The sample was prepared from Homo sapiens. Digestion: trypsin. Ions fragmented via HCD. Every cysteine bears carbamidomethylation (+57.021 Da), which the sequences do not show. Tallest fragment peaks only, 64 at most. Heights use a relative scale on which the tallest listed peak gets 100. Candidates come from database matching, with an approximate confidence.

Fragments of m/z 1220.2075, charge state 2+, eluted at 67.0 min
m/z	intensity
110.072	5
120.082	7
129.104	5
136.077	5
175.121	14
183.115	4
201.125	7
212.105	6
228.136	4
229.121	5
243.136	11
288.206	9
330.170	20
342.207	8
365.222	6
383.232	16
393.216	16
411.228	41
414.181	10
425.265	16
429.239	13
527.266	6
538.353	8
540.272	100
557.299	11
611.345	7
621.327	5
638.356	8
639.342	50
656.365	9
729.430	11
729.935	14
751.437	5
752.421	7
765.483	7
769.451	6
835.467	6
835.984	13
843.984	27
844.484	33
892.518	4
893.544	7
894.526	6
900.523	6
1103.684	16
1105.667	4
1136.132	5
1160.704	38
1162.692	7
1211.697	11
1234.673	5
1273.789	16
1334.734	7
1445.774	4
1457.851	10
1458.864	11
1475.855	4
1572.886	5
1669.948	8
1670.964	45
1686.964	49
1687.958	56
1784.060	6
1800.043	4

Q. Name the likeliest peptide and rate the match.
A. QVSLEVIPNWLGPLQNLLHIR
Chance of being right: 99%
Alternative assignments: none found

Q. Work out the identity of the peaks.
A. imm. H (110.072) | y1 (175.121) | int SL-H2O (183.115) | int SL (201.125) | int PN (212.105) | b2 (228.136) | int EV (229.121) | int LE (243.136) | y2 (288.206) | int SLE (330.170) | int LEV (342.207) | b4-NH3 (411.228) | y3 (425.265) | int VSLE (429.239) | y4 (538.353) | b5-NH3 (540.272) | b5 (557.299) | b6-H2O (638.356) | b6-NH3 (639.342) | b6 (656.365) | b7-H2O (751.437) | b7-NH3 (752.421) | y6 (765.483) | b7 (769.451) | y14++ (835.984) | y15++ (892.518) | y7 (893.544) | y9 (1103.684) | y10 (1160.704) | prec-NH3++ (1211.697) | y11 (1273.789) | y14 (1670.964) | y15 (1784.060)